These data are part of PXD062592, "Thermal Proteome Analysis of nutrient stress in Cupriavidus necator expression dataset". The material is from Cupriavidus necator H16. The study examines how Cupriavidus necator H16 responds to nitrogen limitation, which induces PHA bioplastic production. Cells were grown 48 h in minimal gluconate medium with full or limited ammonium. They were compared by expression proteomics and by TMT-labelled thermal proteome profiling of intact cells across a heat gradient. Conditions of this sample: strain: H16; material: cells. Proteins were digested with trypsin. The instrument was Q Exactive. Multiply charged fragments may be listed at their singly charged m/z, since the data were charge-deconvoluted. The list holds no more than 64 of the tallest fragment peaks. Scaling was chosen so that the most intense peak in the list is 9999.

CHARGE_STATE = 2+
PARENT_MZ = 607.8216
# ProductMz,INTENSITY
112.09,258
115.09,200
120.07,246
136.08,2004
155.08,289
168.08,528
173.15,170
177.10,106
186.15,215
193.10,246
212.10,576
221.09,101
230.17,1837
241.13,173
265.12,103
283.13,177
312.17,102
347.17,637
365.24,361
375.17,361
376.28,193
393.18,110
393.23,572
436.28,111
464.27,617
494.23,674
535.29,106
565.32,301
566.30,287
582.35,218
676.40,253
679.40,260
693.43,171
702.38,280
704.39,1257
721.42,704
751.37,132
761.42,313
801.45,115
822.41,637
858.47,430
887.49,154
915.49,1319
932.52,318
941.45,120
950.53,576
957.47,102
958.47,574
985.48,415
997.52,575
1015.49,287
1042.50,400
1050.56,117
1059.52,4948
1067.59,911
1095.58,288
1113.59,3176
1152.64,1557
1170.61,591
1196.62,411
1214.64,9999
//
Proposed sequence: [+229.1629]-YATRPGGYT, 99%
Mods: a TMT 6/10/11-plex tag on the N-terminus | Formula: C52[13C]4H84N13[15N]O16 | Calculated monoisotopic mass: 1213.6294 Da | Mass error: -0.6 ppm | Source protein: Large ribosomal subunit protein bL17 (rplQ, Q0K646) | Residues whose order the peaks leave open: P5-G7
Annotation:
| m/z | ion |
|---|---|
| 112.09 | R-NH3 immonium |
| 120.07 | y1 |
| 136.08 | Y immonium |
| 212.10 | int PGG |
| 230.17 | cleaved tag |
| 265.12 | y2-H2O |
| 283.13 | y2 |
| 365.24 | a1 |
| 375.17 | int PGGY |
| 393.23 | b1 |
| 436.28 | a2 |
| 464.27 | b2 |
| 494.23 | y5 |
| 565.32 | b3 |
| 693.43 | a4 |
| 704.39 | b4-NH3 |
| 721.42 | b4 |
| 751.37 | y7 |
| 801.45 | b5-NH3 |
| 822.41 | y8 |
| 858.47 | b6-NH3 |
| 915.49 | b7-NH3 |
| 932.52 | b7 |
| 1067.59 | a8 |
| 1095.58 | b8 |
| 1214.64 | parent |